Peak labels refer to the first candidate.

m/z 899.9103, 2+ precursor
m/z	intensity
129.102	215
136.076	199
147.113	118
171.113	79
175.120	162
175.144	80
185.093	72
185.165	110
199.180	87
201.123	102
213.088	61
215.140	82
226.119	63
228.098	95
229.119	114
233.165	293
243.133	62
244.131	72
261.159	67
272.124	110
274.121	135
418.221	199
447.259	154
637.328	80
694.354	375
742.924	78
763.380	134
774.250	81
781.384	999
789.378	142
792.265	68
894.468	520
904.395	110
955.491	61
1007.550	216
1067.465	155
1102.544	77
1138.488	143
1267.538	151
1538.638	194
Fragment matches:
mz,ion
175.120,y1
418.221,y3
789.378,y6
904.395,y7
1067.465,y8
1267.538,y10
1538.638,y13
261.159,b2
1138.488,b10
233.165,a2
272.124,int N[Deamidated]GV
136.076,Imm-Y
Peptide call: FIN[Deamidated]GVEAYDQQDWGR
Match probability: 98%
Other candidates: n/a
Modifications: deamidation on N3
Mass error: +5.7 ppm
Cleavages seen: 8 of 14
Taxon: Caenorhabditis elegans
Neutral mass: 1797.806 Da

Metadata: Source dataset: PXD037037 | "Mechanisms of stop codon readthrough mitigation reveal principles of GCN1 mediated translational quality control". The study's record names Caenorhabditis elegans and Homo sapiens. Peptides were produced with trypsin as the protease. Precursors were fragmented using HCD; instrument: Q Exactive HF.